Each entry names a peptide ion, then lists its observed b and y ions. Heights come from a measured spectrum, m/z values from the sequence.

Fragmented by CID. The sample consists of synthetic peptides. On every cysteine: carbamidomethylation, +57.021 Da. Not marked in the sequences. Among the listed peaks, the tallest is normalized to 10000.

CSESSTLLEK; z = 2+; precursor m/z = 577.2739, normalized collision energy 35
248.0699	3032 [b2]
276.1554	1858 [y2]
302.1892	61 [y5^2]
377.1125	3650 [b3]
389.2213	3618 [y7^2]
389.2395	3618 [y3]
464.1446	1615 [b4]
502.3235	1597 [y4]
551.1766	724 [b5]
603.3712	2554 [y5]
652.2243	176 [b6]
690.4033	4763 [y6]
765.3083	762 [b7]
777.4352	10000 [y7]
878.3924	1041 [b8]
906.4778	9854 [y8]
993.5099	1759 [y9]
1007.4350	1270 [b9]

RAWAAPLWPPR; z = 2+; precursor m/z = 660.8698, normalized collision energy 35
228.1455	374 [b2]
272.1717	433 [y2]
327.1795	360 [b6^2]
369.2245	2622 [y3]
383.2239	348 [y6^2]
383.7216	348 [b7^2]
414.2248	545 [b3]
418.7425	237 [y7^2]
454.2610	305 [y8^2]
485.2619	635 [b4]
525.2876	760 [b9^2]
547.3007	1566 [y9^2]
555.3038	1375 [y4]
556.2991	1877 [b5]
582.8193	793 [y10^2]
668.3879	832 [y5]
765.4406	3096 [y6]
766.4359	3914 [b7]
836.4777	1740 [y7]
907.5148	2029 [y8]
952.5152	10000 [b8]
1049.5680	242 [b9]
1093.5941	2769 [y9]
1146.6207	804 [b10]
1164.6312	3574 [y10]

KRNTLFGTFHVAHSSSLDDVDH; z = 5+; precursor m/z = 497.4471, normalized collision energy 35
143.1053	11 [b2^2]
156.0768	1216 [y1]
167.4362	53 [b4^3]
200.1268	50 [b3^2]
205.1309	8 [b5^3]
243.1032	331 [y4^2]
250.6506	197 [b4^2]
254.1537	171 [b6^3]
271.1037	1377 [y2]
273.1608	50 [b7^3]
285.2033	822 [b2]
300.6166	1179 [y5^2]
307.1927	1553 [b5^2]
355.8662	67 [b9^3]
357.1587	1130 [y6^2]
370.1721	1963 [y3]
371.1599	676 [y10^3]
380.7269	444 [b6^2]
399.2463	594 [b3]
400.6747	1490 [y7^2]
401.5525	2031 [b10^3]
409.2376	315 [b7^2]
434.5753	4570 [b11^3]
444.1907	674 [y8^2]
458.2543	622 [b12^3]
459.7614	793 [b8^2]
473.5480	823 [y13^3]
485.1991	5337 [y4]
487.7067	3269 [y9^2]
500.2939	13 [b4]
503.9406	2295 [b13^3]
522.5708	353 [y14^3]
533.2957	3079 [b9^2]
556.2361	2323 [y10^2]
556.2534	2323 [y15^3]
561.9620	2078 [b15^3]
575.2606	1277 [y16^3]
590.9727	6289 [b16^3]
591.7547	7456 [y11^2]
600.2260	10000 [y5]
601.8251	1714 [b10^2]
613.3780	1158 [b5]
624.2833	6265 [y17^3]
628.6674	1747 [b17^3]
641.2889	1445 [y12^2]
651.3593	528 [b11^2]
661.9780	269 [y18^3]
667.0096	2207 [b18^3]
686.8779	1721 [b12^2]
695.6606	514 [y19^3]
705.3520	3918 [b19^3]
709.8184	628 [y13^2]
713.3101	1420 [y6]
738.3748	91 [b20^3]
755.4073	369 [b13^2]
760.4464	100 [b6]
776.7171	14 [b21^3]
783.3526	856 [y14^2]
798.9233	143 [b14^2]
800.3421	2035 [y7]
817.4679	60 [b7]
842.4393	16 [b15^2]
862.3871	209 [y16^2]
887.3741	268 [y8]
918.5156	42 [b8]
935.9214	20 [y17^2]
942.4974	11 [b17^2]
974.4061	72 [y9]
992.4634	18 [y18^2]
1000.0109	14 [b18^2]
1057.5243	21 [b19^2]
1065.5840	10 [b9]
1111.4651	21 [y10]